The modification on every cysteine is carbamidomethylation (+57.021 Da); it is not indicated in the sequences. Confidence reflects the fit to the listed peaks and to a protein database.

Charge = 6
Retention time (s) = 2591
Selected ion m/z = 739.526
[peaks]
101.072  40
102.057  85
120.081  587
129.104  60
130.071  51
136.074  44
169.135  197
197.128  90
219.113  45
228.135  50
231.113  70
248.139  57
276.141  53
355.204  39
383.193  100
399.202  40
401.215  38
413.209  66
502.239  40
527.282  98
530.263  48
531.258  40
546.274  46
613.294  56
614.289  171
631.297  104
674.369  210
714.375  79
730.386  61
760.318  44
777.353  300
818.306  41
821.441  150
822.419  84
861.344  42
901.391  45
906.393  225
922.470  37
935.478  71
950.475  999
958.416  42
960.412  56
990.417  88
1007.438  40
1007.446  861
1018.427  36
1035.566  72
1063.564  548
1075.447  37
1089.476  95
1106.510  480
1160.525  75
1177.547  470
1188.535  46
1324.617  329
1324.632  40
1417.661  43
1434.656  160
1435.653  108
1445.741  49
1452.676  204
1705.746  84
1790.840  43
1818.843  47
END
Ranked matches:
1. KPIGMFFELPVGEFTVNNKGCEDTGLVQFAVTEYSNHEK [highly likely]
Elemental formula: C199H299N49O62S2 | Calculated monoisotopic mass: 4431.1192 Da | Share of listed intensity explained: 79% | Bonds covered: 13 of 38 | Protein: Dimeric phloem specific lectin PP2 (E5676_scaffold302G00020, A0A5D3CK31) | Protein's organism: Cucumis melo | Neutral mass: 4431.112 Da
Assignments:
m/z 101.072: immonium Q
m/z 120.081: immonium F
m/z 136.074: immonium Y
m/z 169.135: internal PV-CO
m/z 197.128: internal PV
m/z 219.113: internal FA
m/z 228.135: internal VQ
m/z 383.193: internal PVGE
m/z 530.263: internal PVGEF
m/z 546.274: internal PIGMF
m/z 614.289: y5+
m/z 674.369: b6+
m/z 714.375: b13-H2O++
m/z 777.353: y6+
m/z 821.441: b7+
m/z 906.393: y7+
m/z 950.475: b8+
m/z 990.417: y8-NH3+
m/z 1007.446: y8+
m/z 1035.566: a9+
m/z 1063.564: b9+
m/z 1089.476: y9-NH3+
m/z 1106.510: y9+
m/z 1160.525: y10-NH3+
m/z 1177.547: y10+
m/z 1324.617: y11+
m/z 1434.656: y12-H2O+
m/z 1435.653: y12-NH3+
m/z 1445.741: b13+
m/z 1452.676: y12+

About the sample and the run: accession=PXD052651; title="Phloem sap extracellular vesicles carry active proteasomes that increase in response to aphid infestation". The sample was prepared from Cucumis melo var. momordica. Conditions of this sample: material: phloem sap extracellular vesicles. Enzyme: trypsin. The mass spectrometer was TripleTOF 5600.